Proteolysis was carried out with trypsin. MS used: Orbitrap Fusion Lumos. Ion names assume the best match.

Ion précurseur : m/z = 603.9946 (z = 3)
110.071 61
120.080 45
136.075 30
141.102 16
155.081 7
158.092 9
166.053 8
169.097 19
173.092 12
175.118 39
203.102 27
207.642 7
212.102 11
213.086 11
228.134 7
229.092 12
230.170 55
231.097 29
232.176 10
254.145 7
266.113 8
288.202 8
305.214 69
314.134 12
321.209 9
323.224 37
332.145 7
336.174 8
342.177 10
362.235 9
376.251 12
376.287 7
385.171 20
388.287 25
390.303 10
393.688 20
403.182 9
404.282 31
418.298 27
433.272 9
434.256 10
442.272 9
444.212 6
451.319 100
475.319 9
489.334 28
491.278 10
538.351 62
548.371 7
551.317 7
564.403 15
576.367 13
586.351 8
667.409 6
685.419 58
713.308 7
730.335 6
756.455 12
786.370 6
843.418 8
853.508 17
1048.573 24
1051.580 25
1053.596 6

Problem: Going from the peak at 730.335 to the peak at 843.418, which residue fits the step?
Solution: Taking the difference yields 113.083, in agreement with leucine or isoleucine (L/I), residue mass 113.084.

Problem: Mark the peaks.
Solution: 120.080 [F immonium] | 203.102 [a2] | 213.086 [b2-H2O] | 231.097 [b2] | 305.214 [whole tag] | 314.134 [b3-H2O] | 332.145 [b3] | 342.177 [int. NNL] | 385.171 [b4-H2O] | 403.182 [b4] | 451.319 [y1] | 538.351 [y2] | 667.409 [y3-H2O] | 685.419 [y3] | 713.308 [b7-NH3] | 730.335 [b7] | 756.455 [y4] | 843.418 [b8] | 853.508 [y5]

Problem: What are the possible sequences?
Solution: TETAVNNLNPAFSK(tmtpro)
Match confidence: 0.99

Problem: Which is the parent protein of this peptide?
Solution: Copine-2 (Cpne2, P59108), residues 64 to 77.

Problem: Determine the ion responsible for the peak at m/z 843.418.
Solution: mz=843.418; ion=b8; description=the first 8 residues (TETAVNNL), charge 1+